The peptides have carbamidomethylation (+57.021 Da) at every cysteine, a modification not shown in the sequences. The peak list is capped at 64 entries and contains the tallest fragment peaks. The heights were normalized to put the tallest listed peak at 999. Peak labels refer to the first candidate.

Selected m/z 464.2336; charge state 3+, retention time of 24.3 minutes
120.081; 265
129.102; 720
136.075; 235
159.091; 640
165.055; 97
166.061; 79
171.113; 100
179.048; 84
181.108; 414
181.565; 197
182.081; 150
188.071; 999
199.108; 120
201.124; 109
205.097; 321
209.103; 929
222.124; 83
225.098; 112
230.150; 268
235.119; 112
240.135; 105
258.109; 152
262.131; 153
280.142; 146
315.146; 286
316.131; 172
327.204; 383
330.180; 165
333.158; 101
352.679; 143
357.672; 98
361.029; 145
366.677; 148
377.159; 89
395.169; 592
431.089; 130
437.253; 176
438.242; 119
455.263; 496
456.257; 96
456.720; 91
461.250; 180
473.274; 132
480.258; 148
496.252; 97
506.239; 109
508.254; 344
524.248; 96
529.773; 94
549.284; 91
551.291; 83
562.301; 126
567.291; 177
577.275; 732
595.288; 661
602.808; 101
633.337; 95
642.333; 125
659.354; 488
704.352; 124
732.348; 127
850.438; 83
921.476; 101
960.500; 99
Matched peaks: {"205.10": "y1", "333.16": "y2", "461.25": "y3", "562.30": "y4", "659.35": "y5", "330.18": "y5++", "209.10": "b2", "280.14": "b3", "395.17": "b4", "508.25": "b5", "595.29": "b6", "732.35": "b7", "366.68": "b7++", "529.77": "b10++", "315.15": "y2-H2O", "316.13": "y2-NH3", "642.33": "y5-NH3", "262.13": "b3-H2O", "377.16": "b4-H2O", "577.28": "b6-H2O", "357.67": "b7-H2O++", "456.72": "b9-H2O++", "181.11": "a2", "480.26": "a5", "567.29": "a6", "704.35": "a7", "171.11": "internal PT-CO", "199.11": "internal PT", "201.12": "internal IS", "225.10": "internal SH", "230.15": "internal TK", "235.12": "internal HP", "258.11": "internal AAD", "327.20": "internal PTK", "455.26": "internal PTKQ", "159.09": "imm W"}
Interpretation: HAADISHPTKQW
Chance of being right: 0.99
Chemical formula: C62H91N19O18
Monoisotopic mass: 1389.6789 Da
Bond coverage: 10 of 11
From protein: Dual specificity calcium/calmodulin-dependent 3',5'-cyclic nucleotide phosphodiesterase 1B (PDE1B, Q01064)
Location: 367-378
Protein's organism: Homo sapiens
Precursor neutral mass: 1389.679 Da
Order taken from the database: H1-A2

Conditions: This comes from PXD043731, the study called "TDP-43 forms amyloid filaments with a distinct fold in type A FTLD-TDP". Biological source: Homo sapiens. Enzyme: chymotrypsin. Spectra from Orbitrap Eclipse, fragmentation method HCD.